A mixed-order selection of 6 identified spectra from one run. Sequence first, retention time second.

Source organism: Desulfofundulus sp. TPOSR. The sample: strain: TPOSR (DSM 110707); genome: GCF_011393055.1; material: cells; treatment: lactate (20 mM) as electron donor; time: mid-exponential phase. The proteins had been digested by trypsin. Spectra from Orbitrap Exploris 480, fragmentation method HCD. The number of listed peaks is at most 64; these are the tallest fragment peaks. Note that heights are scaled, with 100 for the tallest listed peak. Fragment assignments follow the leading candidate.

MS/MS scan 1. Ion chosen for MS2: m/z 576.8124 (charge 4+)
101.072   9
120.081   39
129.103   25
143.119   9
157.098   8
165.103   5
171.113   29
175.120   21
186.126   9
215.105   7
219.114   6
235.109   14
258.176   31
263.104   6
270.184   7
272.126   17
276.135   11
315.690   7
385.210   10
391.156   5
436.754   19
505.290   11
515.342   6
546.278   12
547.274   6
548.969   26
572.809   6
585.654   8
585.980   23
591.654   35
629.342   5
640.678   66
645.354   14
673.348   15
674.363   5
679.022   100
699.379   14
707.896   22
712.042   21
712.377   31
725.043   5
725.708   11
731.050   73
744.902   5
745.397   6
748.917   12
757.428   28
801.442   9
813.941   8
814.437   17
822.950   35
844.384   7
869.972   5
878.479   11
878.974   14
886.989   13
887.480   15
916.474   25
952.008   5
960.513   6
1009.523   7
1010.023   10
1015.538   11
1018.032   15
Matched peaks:
m/z 175.120: y1 +R
m/z 515.342: y4 +ALR
m/z 258.176: y4++
m/z 315.690: y5++ +D
m/z 436.754: y7++ +LE
m/z 707.896: y12++
m/z 757.428: y13++ +V
m/z 505.290: y13+++
m/z 822.950: y14++ +M
m/z 548.969: y14+++
m/z 591.654: y15+++ +Q
m/z 960.513: y16++ +F
m/z 640.678: y16+++
m/z 1018.032: y17++ +D
m/z 679.022: y17+++
m/z 712.042: y18+++ +V
m/z 731.050: y19+++ +G
m/z 171.113: b2 +LG
m/z 270.184: b3 +V
m/z 385.210: b4 +D
m/z 699.379: y12-NH3++
m/z 748.917: y13-NH3++
m/z 813.941: y14-H2O++
m/z 814.437: y14-NH3++
m/z 952.008: y16-NH3++
m/z 1009.523: y17-NH3++
m/z 143.119: a2
m/z 129.103: int. GV-CO
m/z 157.098: int. GV
m/z 215.105: int. VD
m/z 235.109: int. DF-CO
m/z 263.104: int. DF
m/z 272.126: int. GVD
m/z 276.135: int. FQ
m/z 101.072: immonium Q
m/z 120.081: immonium F
m/z 712.377: y18+++ isotope
m/z 1010.023: y17-NH3++ isotope
Likeliest peptide: LGVDFQMVTVARDLEDALRR
Confidence: very strong
Looks chimeric with: NVGKGGDDTLFALVDGVVSFHR/4 at m/z 576.55, with y4 546.278, y5 645.354, y7 801.442, b9 844.384, y8 916.474, y9 1015.538
Elution time: 47.9 minutes

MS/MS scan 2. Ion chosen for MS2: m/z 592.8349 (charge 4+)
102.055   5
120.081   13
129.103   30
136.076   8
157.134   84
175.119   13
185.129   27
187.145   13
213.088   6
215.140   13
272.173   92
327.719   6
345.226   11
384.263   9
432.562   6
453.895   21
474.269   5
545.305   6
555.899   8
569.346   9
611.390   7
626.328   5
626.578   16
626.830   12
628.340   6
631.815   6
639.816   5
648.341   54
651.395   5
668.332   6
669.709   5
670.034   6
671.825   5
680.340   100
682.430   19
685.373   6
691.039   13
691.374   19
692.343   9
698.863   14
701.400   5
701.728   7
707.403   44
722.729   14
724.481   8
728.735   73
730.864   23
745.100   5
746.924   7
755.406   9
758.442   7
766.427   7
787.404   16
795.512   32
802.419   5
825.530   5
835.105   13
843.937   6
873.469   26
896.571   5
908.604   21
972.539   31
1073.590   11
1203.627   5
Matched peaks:
m/z 175.119: y1 +R
m/z 345.226: y3 +GL
m/z 474.269: y4 +E
m/z 545.305: y5 +A
m/z 692.343: y6 +M(+15.99)
m/z 631.815: y11++
m/z 680.340: y12++ +P
m/z 453.895: y12+++
m/z 730.864: y13++ +T
m/z 787.404: y14++ +L
m/z 843.937: y15++ +L
m/z 691.039: y18+++ +DRL
m/z 728.735: y19+++ +I
m/z 766.427: y20+++ +L
m/z 185.129: b2 +AL
m/z 569.346: b5 +IDR
m/z 682.430: b6 +L
m/z 795.512: b7 +L
m/z 908.604: b8 +L
m/z 628.340: y6-CH4SO
m/z 648.341: y12-CH4SO++
m/z 671.825: y12-NH3++
m/z 698.863: y13-CH4SO++
m/z 755.406: y14-CH4SO++
m/z 157.134: a2
m/z 187.145: int. LT-CO
m/z 215.140: int. LT
m/z 102.055: immonium E
m/z 691.374: y18+++ isotope
Likeliest peptide: ALIDRLLLTPGRIEDM(+15.99)AEGLR
Confidence: very strong
Elution time: 37.3 minutes

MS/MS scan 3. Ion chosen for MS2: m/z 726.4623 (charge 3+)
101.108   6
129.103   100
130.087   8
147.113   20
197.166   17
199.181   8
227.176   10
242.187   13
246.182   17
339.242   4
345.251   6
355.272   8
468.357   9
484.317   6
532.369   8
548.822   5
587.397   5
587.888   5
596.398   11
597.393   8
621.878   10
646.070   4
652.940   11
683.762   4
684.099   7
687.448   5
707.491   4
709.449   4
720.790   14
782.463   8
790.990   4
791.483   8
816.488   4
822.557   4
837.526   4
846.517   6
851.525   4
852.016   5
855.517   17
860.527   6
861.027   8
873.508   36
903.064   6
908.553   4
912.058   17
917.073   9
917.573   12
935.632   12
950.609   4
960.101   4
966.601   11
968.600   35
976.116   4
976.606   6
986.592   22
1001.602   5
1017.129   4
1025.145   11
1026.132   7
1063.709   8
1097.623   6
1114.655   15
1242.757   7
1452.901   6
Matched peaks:
m/z 147.113: y1 +K
m/z 246.182: y2 +V
m/z 345.251: y3 +V
m/z 687.448: y6 +QTL
m/z 816.488: y7 +E
m/z 873.508: y8 +G
m/z 986.592: y9 +L
m/z 1114.655: y10 +Q
m/z 1242.757: y11 +K
m/z 621.878: y11++
m/z 1452.901: y13 +PI
m/z 855.517: y15++ +KE
m/z 912.058: y16++ +L
m/z 968.600: y17++ +L
m/z 646.070: y17+++
m/z 1025.145: y18++ +I
m/z 683.762: y18+++
m/z 242.187: b2 +KI
m/z 355.272: b3 +L
m/z 468.357: b4 +L
m/z 822.557: b7 +KEP
m/z 935.632: b8 +I
m/z 532.369: b9++ +K
m/z 596.398: b10++ +Q
m/z 652.940: b11++ +L
m/z 860.527: b15++
m/z 917.073: b16++ +L
m/z 966.601: b17++ +V
m/z 129.103: y1-H2O
m/z 130.087: y1-NH3
m/z 1097.623: y10-NH3
m/z 548.822: y10-H2O++
m/z 782.463: y14-H2O++
m/z 846.517: y15-H2O++
m/z 903.064: y16-H2O++
m/z 707.491: b6-H2O
m/z 587.397: b10-H2O++
m/z 587.888: b10-NH3++
m/z 851.525: b15-H2O++
m/z 852.016: b15-NH3++
m/z 908.553: b16-NH3++
m/z 101.108: a1
m/z 720.790: precursor-NH3+++
m/z 199.181: int. IL-CO
m/z 227.176: int. IL
m/z 339.242: int. PIK
m/z 484.317: int. LLKE
m/z 684.099: y18+++ isotope
m/z 861.027: b15++ isotope
m/z 917.573: b16++ isotope
Likeliest peptide: KILLKEPIKQLGEQTLVVK
Confidence: very strong
Elution time: 24.0 minutes

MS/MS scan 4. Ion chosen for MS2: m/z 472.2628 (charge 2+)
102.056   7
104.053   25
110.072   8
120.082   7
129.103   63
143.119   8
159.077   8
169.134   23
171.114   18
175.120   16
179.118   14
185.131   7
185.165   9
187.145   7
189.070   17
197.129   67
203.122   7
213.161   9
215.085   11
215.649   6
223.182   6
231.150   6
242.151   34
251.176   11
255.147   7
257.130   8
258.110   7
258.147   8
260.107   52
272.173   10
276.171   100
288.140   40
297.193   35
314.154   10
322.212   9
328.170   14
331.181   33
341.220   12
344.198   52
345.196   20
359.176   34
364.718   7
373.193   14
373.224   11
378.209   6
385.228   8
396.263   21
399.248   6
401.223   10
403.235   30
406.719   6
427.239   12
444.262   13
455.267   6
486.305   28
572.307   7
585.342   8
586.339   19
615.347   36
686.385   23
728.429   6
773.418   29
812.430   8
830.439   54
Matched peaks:
m/z 175.120: y1 +R
m/z 272.173: y2 +P
m/z 373.224: y3 +T
m/z 486.305: y4 +L
m/z 615.347: y5 +E
m/z 686.385: y6 +A
m/z 773.418: y7 +S
m/z 830.439: y8 +G
m/z 171.114: b2 +LG
m/z 258.147: b3 +S
m/z 255.147: y2-NH3
m/z 378.209: y7-H2O++
m/z 812.430: y8-H2O
m/z 406.719: y8-H2O++
m/z 143.119: a2
m/z 102.056: immonium E
Likeliest peptide: LGSAELTPR
Confidence: strong
Elution time: 15.1 minutes

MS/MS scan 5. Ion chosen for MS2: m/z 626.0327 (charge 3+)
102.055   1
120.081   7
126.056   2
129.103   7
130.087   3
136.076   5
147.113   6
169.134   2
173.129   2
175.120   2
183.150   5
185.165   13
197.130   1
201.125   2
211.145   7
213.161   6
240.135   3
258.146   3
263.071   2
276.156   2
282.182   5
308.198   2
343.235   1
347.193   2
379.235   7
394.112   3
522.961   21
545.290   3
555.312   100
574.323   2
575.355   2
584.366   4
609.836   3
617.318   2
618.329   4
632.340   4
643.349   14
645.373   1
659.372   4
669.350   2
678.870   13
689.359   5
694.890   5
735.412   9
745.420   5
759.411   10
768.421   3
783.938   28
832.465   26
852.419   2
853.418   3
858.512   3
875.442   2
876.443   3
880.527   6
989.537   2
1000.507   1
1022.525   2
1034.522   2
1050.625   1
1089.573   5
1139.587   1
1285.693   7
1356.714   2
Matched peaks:
m/z 147.113: y1 +K
m/z 276.156: y2 +E
m/z 347.193: y3 +A
m/z 574.323: y5 +QV
m/z 1089.573: y9
m/z 545.290: y9++
m/z 1285.693: y11 +PV
m/z 643.349: y11++
m/z 678.870: y12++ +A
m/z 735.412: y13++ +L
m/z 783.938: y14++ +P
m/z 522.961: y14+++
m/z 832.465: y15++ +P
m/z 555.312: y15+++
m/z 213.161: b2 +IV
m/z 129.103: y1-H2O
m/z 130.087: y1-NH3
m/z 258.146: y2-H2O
m/z 185.165: a2
m/z 282.182: int. PLA
m/z 308.198: int. PPL
m/z 379.235: int. PPLA
m/z 575.355: int. PPLAPV
m/z 102.055: immonium E
m/z 120.081: immonium F
Likeliest peptide: IVPPLAPVPFRDQVAEK
Confidence: very strong
Elution time: 28.4 minutes

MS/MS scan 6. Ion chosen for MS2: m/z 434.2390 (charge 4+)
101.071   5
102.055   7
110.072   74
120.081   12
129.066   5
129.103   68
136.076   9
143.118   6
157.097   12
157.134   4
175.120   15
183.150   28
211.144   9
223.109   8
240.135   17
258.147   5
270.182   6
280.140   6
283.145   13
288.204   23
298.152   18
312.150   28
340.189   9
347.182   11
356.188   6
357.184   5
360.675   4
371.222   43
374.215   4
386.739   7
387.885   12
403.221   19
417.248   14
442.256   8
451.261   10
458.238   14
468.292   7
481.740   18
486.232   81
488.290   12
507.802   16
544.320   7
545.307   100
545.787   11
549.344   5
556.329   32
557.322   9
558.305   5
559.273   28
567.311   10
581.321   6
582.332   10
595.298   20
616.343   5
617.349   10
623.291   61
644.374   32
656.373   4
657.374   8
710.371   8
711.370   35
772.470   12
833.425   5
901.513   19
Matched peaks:
m/z 175.120: y1 +R
m/z 288.204: y2 +L
m/z 417.248: y3 +E
m/z 488.290: y4 +A
m/z 545.307: y5 +G
m/z 644.374: y6 +V
m/z 772.470: y7 +K
m/z 386.739: y7++
m/z 901.513: y8 +E
m/z 451.261: y8++
m/z 507.802: y9++ +I
m/z 556.329: y10++ +P
m/z 371.222: y10+++
m/z 486.232: b4
m/z 623.291: b5 +H
m/z 312.150: b5++
m/z 360.675: b6++ +P
m/z 833.425: b7 +I
m/z 481.740: b8++ +E
m/z 545.787: b9++ +K
m/z 442.256: y8-H2O++
m/z 616.343: y11-NH3++
m/z 458.238: a4
m/z 595.298: a5
m/z 101.071: int. GA-CO
m/z 129.066: int. GA
m/z 129.103: int. VG-CO
m/z 157.097: int. VG
m/z 183.150: int. PI-CO
m/z 211.144: int. PI
m/z 240.135: int. EK-H2O
m/z 258.147: int. EK
m/z 340.189: int. PIE
m/z 102.055: immonium E
m/z 110.072: immonium H
Likeliest peptide: REAEHPIEKVGAELR
Confidence: very strong
Elution time: 13.6 minutes